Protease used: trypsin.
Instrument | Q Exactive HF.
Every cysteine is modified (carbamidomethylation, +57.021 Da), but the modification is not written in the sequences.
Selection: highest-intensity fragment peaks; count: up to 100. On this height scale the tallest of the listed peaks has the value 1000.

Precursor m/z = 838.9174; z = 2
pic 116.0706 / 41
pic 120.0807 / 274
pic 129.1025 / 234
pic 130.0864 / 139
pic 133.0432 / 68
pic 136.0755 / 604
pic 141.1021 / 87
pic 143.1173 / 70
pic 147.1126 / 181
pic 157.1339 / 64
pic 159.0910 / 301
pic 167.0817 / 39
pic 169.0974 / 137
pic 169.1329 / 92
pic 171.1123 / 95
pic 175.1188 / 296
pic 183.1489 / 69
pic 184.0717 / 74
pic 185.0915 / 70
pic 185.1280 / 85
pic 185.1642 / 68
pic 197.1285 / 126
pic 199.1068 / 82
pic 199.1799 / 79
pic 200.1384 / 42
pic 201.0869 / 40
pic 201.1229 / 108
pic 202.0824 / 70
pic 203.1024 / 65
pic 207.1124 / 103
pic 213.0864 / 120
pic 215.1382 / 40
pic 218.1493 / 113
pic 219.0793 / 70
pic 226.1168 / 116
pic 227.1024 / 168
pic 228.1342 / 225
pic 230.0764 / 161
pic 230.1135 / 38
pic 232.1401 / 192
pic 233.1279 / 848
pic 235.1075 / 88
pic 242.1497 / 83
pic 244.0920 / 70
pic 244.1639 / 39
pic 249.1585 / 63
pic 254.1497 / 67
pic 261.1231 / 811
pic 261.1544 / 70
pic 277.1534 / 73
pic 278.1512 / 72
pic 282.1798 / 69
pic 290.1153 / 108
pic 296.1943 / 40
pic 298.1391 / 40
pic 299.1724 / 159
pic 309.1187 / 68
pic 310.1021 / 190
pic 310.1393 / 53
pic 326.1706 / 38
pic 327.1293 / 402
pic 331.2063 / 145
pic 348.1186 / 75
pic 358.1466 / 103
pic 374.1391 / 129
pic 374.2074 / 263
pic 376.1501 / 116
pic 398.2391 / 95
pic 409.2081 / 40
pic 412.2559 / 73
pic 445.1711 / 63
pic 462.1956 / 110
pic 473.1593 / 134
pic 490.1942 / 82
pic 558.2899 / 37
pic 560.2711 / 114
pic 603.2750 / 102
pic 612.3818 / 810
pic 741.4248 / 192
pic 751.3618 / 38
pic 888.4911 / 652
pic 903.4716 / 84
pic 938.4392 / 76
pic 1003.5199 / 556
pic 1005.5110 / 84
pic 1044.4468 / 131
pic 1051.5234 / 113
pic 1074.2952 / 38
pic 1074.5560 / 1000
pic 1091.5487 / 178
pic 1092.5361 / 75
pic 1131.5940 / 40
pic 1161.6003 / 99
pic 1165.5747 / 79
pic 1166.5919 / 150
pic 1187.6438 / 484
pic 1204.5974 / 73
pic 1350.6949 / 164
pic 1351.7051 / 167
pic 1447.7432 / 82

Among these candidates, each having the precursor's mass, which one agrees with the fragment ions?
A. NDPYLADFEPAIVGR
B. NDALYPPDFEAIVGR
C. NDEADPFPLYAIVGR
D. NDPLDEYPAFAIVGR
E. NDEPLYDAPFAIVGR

Chosen: A (NDPYLADFEPAIVGR).

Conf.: very strong, 99%
Fragment ions:
mz,ion
175.1188,y1
232.1401,y2
331.2063,y3
612.3818,y6
741.4248,y7
888.4911,y8
1003.5199,y9
1074.5560,y10
1187.6438,y11
1350.6949,y12
1447.7432,y13
230.0764,b2
327.1293,b3
490.1942,b4
603.2750,b5
309.1187,b3-H2O
310.1021,b3-NH3
202.0824,a2
462.1956,a4
141.1021,internal PA-CO
157.1339,internal LA-CO
169.0974,internal PA
185.0915,internal DP-CO
185.1280,internal LA
199.1068,internal EP-CO
213.0864,internal DP
227.1024,internal EP
233.1279,internal PY-CO
249.1585,internal YL-CO
261.1231,internal PY
277.1534,internal YL
282.1798,internal PAI
298.1391,internal EPA
374.2074,internal PYL
376.1501,internal DPY
560.2711,internal PYLAD
120.0807,immonium F
136.0755,immonium Y
1351.7051,y12 13C